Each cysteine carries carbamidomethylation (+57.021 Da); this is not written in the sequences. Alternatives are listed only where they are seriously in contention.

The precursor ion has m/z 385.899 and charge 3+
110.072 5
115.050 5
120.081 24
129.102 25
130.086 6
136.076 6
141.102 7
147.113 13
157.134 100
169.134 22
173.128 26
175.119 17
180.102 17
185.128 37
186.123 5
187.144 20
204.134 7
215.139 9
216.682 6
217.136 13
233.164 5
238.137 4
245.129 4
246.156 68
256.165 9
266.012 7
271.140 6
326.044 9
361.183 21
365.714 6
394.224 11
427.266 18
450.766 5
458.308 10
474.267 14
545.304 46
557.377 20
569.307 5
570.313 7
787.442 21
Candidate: ALALK(+114.04)ALDAR (very high)
Modified residues: a diglycine remnant of ubiquitin on K5; Chemical formula: C50H90N16O15; Explained intensity: 55%; Source protein: Predicted membrane protein (A0A0F7SG71); Organism: Phaffia rhodozyma; Neutral mass: 1154.675 Da
Peak labels: 157.134 = a2; 246.156 = y2; 545.304 = y5; 185.128 = b2; 361.183 = y3; 787.442 = y6; 427.266 = internal ALK(+114.04); 175.119 = y1; 474.267 = y4; 394.224 = y6^2; 256.165 = b3; 450.766 = y7^2

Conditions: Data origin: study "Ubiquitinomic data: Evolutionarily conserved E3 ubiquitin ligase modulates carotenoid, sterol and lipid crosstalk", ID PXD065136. The material is from Phaffia rhodozyma. Conditions of this sample: strain: CBS 6938; genotype: wild type; material: cells; time: 12 h culture; extract: K-ε-GG ubiquitin remnant peptide enrichment. The peptides come from proteins digested with trypsin. The instrument was Q Exactive HF-X, and the fragmentation method was HCD.